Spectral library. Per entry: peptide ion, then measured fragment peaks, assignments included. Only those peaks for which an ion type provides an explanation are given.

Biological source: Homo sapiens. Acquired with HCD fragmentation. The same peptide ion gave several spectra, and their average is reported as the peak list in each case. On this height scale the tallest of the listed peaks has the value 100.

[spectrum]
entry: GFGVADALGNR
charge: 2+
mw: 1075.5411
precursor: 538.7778
| m/z (Th) | I(rel) | annotation |
| --- | --- | --- |
| 120.081 | 63 | imm. F |
| 129.102 | 48 | int GV-CO |
| 143.118 | 23 | int VA-CO |
| 157.097 | 7 | int GV |
| 171.113 | 9 | int VA |
| 175.119 | 18 | y1 |
| 177.102 | 63 | a2 |
| 205.097 | 38 | b2 |
| 228.134 | 7 | int GVA |
| 262.119 | 48 | b3 |
| 346.182 | 18 | y3 |
| 459.266 | 15 | y4 |
| 530.306 | 62 | y5 |
| 645.331 | 39 | y6 |
| 716.368 | 100 | y7 |
| 815.440 | 14 | y8 |
| 872.456 | 44 | y9 |
Chance of being right: 99%

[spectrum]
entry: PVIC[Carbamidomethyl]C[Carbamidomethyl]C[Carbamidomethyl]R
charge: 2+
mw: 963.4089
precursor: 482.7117
| m/z (Th) | I(rel) | annotation |
| --- | --- | --- |
| 133.043 | 22 | imm. C(cam) |
| 158.092 | 8 | y1-NH3 |
| 169.134 | 54 | a2 |
| 175.119 | 41 | y1 |
| 197.128 | 34 | b2 |
| 321.069 | 8 | int C[Carbamidomethyl]C[Carbamidomethyl] |
| 335.149 | 12 | y2 |
| 478.154 | 9 | y3-NH3 |
| 495.180 | 20 | y3 |
| 638.185 | 8 | y4-NH3 |
| 655.211 | 52 | y4 |
| 768.294 | 100 | y5 |
| 867.363 | 59 | y6 |
Chance of being right: 99%

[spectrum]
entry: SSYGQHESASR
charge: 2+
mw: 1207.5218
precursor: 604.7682
| m/z (Th) | I(rel) | annotation |
| --- | --- | --- |
| 84.045 | 14 | imm. E-H2O |
| 101.072 | 18 | imm. Q |
| 102.056 | 11 | imm. E |
| 110.072 | 84 | imm. H |
| 136.076 | 100 | imm. Y |
| 147.077 | 27 | a2 |
| 157.061 | 6 | b2-H2O |
| 158.092 | 8 | y1-NH3 |
| 175.072 | 20 | b2 |
| 175.119 | 27 | y1 |
| 186.087 | 10 | int GQ |
| 267.109 | 7 | int HE |
| 320.125 | 17 | b3-H2O |
| 343.665 | 24 | y6++ |
| 395.157 | 7 | b4 |
| 398.690 | 8 | y7-H2O++ |
| 399.183 | 9 | y7-NH3++ |
| 420.219 | 31 | y4 |
| 436.207 | 19 | y8++ |
| 517.735 | 30 | y9++ |
| 549.264 | 26 | y5 |
| 595.761 | 8 | prec-H2O++ |
| 596.262 | 10 | prec-H2O++ 13C |
| 686.322 | 53 | y6 |
| 814.383 | 7 | y7 |
| 871.403 | 35 | y8 |
| 1034.466 | 9 | y9 |
Chance of being right: 99%